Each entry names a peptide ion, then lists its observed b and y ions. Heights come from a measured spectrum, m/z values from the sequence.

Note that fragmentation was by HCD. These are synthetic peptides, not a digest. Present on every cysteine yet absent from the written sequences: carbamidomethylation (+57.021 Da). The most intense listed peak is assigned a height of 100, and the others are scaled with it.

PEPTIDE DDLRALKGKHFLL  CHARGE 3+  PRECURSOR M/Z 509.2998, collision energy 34
m/z 132.102 (I 62) (y1),
m/z 231.061 (I 16) (b2),
m/z 245.186 (I 40) (y2),
m/z 250.627 (I 5) (b4 2+),
m/z 286.145 (I 6) (b5 2+),
m/z 344.145 (I 2) (b3),
m/z 357.719 (I 13) (y6 2+),
m/z 421.766 (I 6) (y7 2+),
m/z 499.293 (I 21) (b9 2+),
m/z 500.246 (I 17) (b4),
m/z 529.313 (I 12) (y4),
m/z 567.823 (I 44) (b10 2+),
m/z 571.283 (I 43) (b5),
m/z 591.877 (I 8) (y10 2+),
m/z 641.357 (I 100) (b11 2+),
m/z 648.419 (I 11) (y11 2+),
m/z 684.367 (I 52) (b6),
m/z 697.899 (I 47) (b12 2+),
m/z 705.933 (I 4) (y12 2+),
m/z 714.430 (I 27) (y6),
m/z 812.462 (I 14) (b7),
m/z 842.525 (I 9) (y7),
m/z 869.484 (I 2) (b8),
m/z 997.579 (I 10) (b9)

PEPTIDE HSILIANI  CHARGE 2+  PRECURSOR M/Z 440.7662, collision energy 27
m/z 132.102 (I 33) (y1),
m/z 225.098 (I 18) (b2),
m/z 226.137 (I 1) (b4 2+),
m/z 246.145 (I 22) (y2),
m/z 282.679 (I 3) (b5 2+),
m/z 317.182 (I 4) (y3),
m/z 318.197 (I 5) (b6 2+),
m/z 338.182 (I 22) (b3),
m/z 375.219 (I 2) (b7 2+),
m/z 451.266 (I 100) (b4),
m/z 564.350 (I 89) (b5),
m/z 635.388 (I 41) (b6),
m/z 749.430 (I 24) (b7)

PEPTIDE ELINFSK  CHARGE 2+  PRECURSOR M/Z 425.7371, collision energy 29
m/z 147.113 (I 14) (y1),
m/z 234.145 (I 45) (y2),
m/z 243.134 (I 8) (b2),
m/z 304.674 (I 7) (y5 2+),
m/z 361.216 (I 1) (y6 2+),
m/z 381.213 (I 41) (y3),
m/z 495.256 (I 100) (y4),
m/z 608.340 (I 68) (y5),
m/z 721.424 (I 3) (y6)

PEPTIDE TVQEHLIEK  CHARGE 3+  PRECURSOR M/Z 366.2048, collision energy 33
m/z 147.113 (I 100) (y1),
m/z 201.123 (I 21) (b2),
m/z 276.155 (I 58) (y2),
m/z 320.195 (I 23) (y5 2+),
m/z 389.239 (I 48) (y3),
m/z 502.324 (I 40) (y4),
m/z 639.382 (I 32) (y5),
m/z 768.425 (I 19) (y6),
m/z 896.484 (I 9) (y7)

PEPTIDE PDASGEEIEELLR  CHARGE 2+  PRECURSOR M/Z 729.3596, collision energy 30
m/z 175.119 (I 20) (y1),
m/z 213.087 (I 100) (b2),
m/z 284.124 (I 64) (b3),
m/z 288.203 (I 11) (y2),
m/z 371.156 (I 27) (b4),
m/z 401.287 (I 14) (y3),
m/z 428.178 (I 5) (b5),
m/z 530.330 (I 16) (y4),
m/z 557.220 (I 16) (b6),
m/z 587.801 (I 6) (y10 2+),
m/z 623.320 (I 2) (y11 2+),
m/z 659.372 (I 38) (y5),
m/z 686.263 (I 12) (b7),
m/z 772.456 (I 36) (y6),
m/z 799.347 (I 7) (b8),
m/z 901.499 (I 43) (y7),
m/z 928.389 (I 3) (b9),
m/z 1030.542 (I 19) (y8),
m/z 1057.432 (I 3) (b10),
m/z 1087.563 (I 55) (y9),
m/z 1170.516 (I 2) (b11),
m/z 1174.595 (I 59) (y10),
m/z 1245.632 (I 51) (y11),
m/z 1360.659 (I 46) (y12)

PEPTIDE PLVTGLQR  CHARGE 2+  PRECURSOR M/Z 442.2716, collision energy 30
m/z 175.119 (I 11) (y1),
m/z 211.144 (I 70) (b2),
m/z 303.178 (I 1) (y2),
m/z 310.213 (I 17) (b3),
m/z 337.203 (I 1) (y6 2+),
m/z 411.260 (I 4) (b4),
m/z 416.262 (I 3) (y3),
m/z 473.283 (I 19) (y4),
m/z 574.331 (I 63) (y5),
m/z 673.399 (I 100) (y6),
m/z 786.483 (I 31) (y7)

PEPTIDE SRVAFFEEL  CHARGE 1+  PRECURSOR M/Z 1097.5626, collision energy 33
m/z 244.140 (I 29) (b2),
m/z 261.145 (I 7) (y2),
m/z 343.209 (I 19) (b3),
m/z 390.187 (I 7) (y3),
m/z 414.246 (I 17) (b4),
m/z 537.255 (I 9) (y4),
m/z 561.314 (I 24) (b5),
m/z 708.383 (I 15) (b6),
m/z 837.425 (I 100) (b7),
m/z 966.468 (I 93) (b8),
m/z 1010.531 (I 7) (y8)